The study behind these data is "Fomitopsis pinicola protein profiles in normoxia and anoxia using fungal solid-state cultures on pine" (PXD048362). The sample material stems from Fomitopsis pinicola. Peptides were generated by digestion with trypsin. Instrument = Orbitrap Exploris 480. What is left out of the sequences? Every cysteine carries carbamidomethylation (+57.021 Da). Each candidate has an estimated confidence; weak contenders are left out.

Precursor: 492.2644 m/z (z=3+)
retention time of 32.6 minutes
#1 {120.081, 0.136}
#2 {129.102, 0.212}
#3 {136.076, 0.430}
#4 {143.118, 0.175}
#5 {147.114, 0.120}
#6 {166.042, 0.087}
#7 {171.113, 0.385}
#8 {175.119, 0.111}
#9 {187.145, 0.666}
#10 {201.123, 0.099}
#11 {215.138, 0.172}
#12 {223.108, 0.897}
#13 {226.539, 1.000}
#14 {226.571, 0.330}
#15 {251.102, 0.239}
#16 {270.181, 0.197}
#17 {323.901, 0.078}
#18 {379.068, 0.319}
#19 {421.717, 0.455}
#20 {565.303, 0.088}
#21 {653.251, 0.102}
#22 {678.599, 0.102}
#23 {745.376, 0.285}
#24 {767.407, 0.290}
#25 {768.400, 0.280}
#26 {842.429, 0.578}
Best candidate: SYVAVLPPDEKEK
How sure: 90%
Modified residues: none
Elemental formula: C67H107N15O22
Precursor error: -0.1 ppm
Bond coverage: 4 of 12
Order not fixed by the main ion series: S1-Y2, V3-L6, P8-E12
Identified fragments: 223.108 [a2], 842.429 [y7], 421.717 [y7++], 136.076 [Y immonium], 745.376 [y6], 251.102 [b2], 129.102 [y1-H2O], 270.181 [VAV internal], 147.114 [y1]